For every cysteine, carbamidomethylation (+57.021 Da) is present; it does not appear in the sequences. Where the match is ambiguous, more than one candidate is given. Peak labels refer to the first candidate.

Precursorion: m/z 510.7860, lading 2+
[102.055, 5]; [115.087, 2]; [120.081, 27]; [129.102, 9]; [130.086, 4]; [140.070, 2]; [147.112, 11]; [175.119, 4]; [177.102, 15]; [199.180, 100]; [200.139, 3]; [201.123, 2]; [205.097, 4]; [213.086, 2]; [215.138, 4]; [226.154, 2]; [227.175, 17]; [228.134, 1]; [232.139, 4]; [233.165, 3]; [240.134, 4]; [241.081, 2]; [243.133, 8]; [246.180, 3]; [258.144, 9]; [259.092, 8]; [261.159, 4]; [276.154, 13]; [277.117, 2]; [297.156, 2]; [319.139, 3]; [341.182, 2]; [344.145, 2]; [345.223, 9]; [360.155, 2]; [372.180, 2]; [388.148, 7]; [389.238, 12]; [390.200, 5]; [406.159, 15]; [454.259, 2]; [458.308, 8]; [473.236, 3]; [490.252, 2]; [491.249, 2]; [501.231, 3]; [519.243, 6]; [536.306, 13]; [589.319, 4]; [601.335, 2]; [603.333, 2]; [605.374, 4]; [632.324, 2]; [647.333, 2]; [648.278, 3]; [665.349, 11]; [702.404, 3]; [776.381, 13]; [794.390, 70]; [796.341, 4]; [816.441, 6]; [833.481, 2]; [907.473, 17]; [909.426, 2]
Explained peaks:
m/z 199.180: a2
m/z 794.390: y6
m/z 120.081: immonium F
m/z 907.473: y7
m/z 227.175: b2
m/z 406.159: int. EEF
m/z 776.381: y6-H2O
m/z 536.306: y4
m/z 276.154: y2
m/z 389.238: y3
m/z 147.112: y1
m/z 665.349: y5
m/z 129.102: y1-H2O
m/z 258.144: y2-H2O
m/z 259.092: int. EE
m/z 243.133: int. IE
m/z 388.148: int. EEF-H2O
m/z 519.243: int. IEEF
m/z 390.200: int. EFL
m/z 102.055: immonium E
m/z 130.086: y1-NH3
m/z 215.138: int. IE-CO
m/z 261.159: int. FL
m/z 233.165: int. FL-CO
m/z 277.117: int. EF
m/z 647.333: y5-H2O
m/z 632.324: b5
m/z 241.081: int. EE-H2O
Possible peptides:
1) LIEEFLEK, 99%
Elemental formula: C48H77N9O15; Theoretical neutral mass: 1019.5539 Da; Precursor mass error: +3.5 ppm; Bonds covered: 7 of 7; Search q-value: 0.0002; Measured neutral mass: 1019.557 Da; Stretches of unproven order: none
Likely also present: GFNIIDDVK, 2+, precursor 510.77. Ions: b2 205.097, y2 246.180, b3 319.139, y5 589.319, y6 702.404, y7 816.441

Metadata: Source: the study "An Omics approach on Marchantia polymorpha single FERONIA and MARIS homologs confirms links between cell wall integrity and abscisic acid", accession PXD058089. Organism of origin: Marchantia polymorpha. Experimental condition: run type: fraction series; material: thallus with rhizoids; pooled conditions: Tak-1, Tak-2, Mpfer-1, Mpmri-1; extract: strong cation exchange fractionation; fraction: SCX fraction 7. The proteins were cleaved with trypsin. Measured on Q Exactive Plus (HCD).